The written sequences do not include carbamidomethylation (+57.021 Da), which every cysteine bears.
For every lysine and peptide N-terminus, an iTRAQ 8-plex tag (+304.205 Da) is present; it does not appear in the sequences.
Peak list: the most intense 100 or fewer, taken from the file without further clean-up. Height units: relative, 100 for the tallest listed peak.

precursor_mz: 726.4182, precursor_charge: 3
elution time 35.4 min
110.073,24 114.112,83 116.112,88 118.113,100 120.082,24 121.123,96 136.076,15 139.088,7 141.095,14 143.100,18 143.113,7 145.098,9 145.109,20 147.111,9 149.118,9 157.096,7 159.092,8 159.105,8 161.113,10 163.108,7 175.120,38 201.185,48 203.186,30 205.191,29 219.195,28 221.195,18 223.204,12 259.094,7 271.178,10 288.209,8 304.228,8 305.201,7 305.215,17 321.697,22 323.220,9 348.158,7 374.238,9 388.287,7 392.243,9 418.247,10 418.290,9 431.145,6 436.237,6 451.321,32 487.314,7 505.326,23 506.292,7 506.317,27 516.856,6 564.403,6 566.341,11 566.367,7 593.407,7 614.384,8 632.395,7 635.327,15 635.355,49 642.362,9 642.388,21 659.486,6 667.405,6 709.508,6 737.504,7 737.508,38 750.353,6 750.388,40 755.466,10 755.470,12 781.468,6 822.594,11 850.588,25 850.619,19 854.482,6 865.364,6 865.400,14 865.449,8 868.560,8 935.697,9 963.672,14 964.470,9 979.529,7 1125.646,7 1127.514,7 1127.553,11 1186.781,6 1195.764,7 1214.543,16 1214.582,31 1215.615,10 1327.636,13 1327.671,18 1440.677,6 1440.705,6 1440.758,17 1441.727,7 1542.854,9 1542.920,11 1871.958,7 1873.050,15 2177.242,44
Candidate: KLLSYVDDEAFIR [0.99]
Chemical formula: C86[13C]14H161N23[15N]2O28
Calculated mass: 2176.2353 Da
Mass error: -1.2 ppm
Residues whose order the peaks leave open: A10-F11
Explained peaks:
118.113 → reporter ion
121.123 → reporter ion
116.112 → reporter ion
114.112 → reporter ion
635.355 → y5
2177.242 → precursor
750.388 → y6
737.508 → b1
175.120 → y1
1214.582 → y10
506.317 → y4
850.588 → b2
305.215 → tag ion
1440.758 → y12
1873.050 → b11-NH3
136.076 → Imm-Y
963.672 → b3
865.400 → y7
1327.636 → y11
1542.920 → b8
822.594 → a2
1127.553 → y9
418.247 → y3-NH3
271.178 → y2-NH3
964.470 → y8
935.697 → a3
288.209 → y2
1195.764 → b5-H2O
348.158 → EAF internal
431.145 → DDEA internal
709.508 → a1
516.856 → b4-H2O^2

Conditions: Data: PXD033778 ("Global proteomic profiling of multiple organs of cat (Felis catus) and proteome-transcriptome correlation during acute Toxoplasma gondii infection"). Material from Felis catus was analysed. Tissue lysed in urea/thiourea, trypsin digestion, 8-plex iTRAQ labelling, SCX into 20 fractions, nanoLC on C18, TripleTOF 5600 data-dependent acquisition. Sample conditions: time: 7 days post-infection. Protein cleavage by trypsin. Measured on TripleTOF 5600.